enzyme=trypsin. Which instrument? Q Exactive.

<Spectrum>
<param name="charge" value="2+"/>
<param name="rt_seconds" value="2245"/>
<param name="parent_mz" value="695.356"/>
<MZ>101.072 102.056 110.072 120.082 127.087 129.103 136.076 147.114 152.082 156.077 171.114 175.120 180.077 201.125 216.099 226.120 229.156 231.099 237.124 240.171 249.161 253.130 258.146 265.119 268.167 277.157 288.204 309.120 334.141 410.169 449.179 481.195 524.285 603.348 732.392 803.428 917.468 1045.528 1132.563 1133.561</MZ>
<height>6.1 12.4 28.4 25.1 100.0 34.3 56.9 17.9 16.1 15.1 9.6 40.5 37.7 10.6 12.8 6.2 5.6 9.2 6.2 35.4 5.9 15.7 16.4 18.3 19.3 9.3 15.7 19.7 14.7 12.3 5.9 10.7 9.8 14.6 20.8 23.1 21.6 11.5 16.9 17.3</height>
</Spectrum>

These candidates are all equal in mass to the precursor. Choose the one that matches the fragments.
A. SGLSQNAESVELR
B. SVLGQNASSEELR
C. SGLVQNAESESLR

Best fit: A

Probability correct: 0.99
Peak assignments: imm. Q at 101.072; imm. E at 102.056; y1 at 175.120; b3 at 258.146; y2 at 288.204; y5 at 603.348; y6 at 732.392; y7 at 803.428; y8 at 917.468; y9 at 1045.528; y10 at 1132.563; y10 13C at 1133.561